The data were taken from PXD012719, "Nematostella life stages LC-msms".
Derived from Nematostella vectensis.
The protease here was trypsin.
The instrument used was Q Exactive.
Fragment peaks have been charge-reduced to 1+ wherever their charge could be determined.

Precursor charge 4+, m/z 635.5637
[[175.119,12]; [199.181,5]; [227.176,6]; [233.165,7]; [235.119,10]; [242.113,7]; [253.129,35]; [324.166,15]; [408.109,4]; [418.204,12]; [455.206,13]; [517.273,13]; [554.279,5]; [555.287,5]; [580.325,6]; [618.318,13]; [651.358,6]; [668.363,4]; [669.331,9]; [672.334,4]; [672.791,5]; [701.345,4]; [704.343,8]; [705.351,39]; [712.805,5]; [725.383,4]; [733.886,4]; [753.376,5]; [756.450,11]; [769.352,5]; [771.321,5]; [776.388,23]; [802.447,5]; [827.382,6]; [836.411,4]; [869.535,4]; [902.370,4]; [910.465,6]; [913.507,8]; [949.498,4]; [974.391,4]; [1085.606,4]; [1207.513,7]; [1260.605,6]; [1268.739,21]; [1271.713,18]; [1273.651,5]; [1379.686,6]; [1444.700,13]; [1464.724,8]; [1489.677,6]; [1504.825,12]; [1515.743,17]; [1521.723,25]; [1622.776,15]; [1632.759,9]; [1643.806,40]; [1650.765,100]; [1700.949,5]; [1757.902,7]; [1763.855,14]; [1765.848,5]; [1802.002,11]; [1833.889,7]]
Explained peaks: {"175.12": "y1", "199.18": "a2", "227.18": "b2", "418.20": "y3", "517.27": "y4", "618.32": "y5", "704.34": "b13++", "705.35": "y6", "776.39": "y7", "1260.61": "b12", "1521.72": "b15", "1622.78": "a16", "1632.76": "b16-H2O", "1650.77": "b16", "1763.86": "b17"}
Assignment: LLIAHEAC(+57.02)HTGGFGGEIASTVQDR, 0.99
Modifications: carbamidomethylation on C8; Theoretical neutral mass: 2538.2285 Da; Mass error: -1.1 ppm; Explained intensity: 42%; Bond coverage: 11 of 23; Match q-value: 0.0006; Protein match: 3-methyl-2-oxobutanoate dehydrogenase (2-methylpropanoyl-transferring) (NEMVEDRAFT_v1g222088, A7T476); Protein positions: 232-255; Taxon: Nematostella vectensis; Observed mass: 2538.226 Da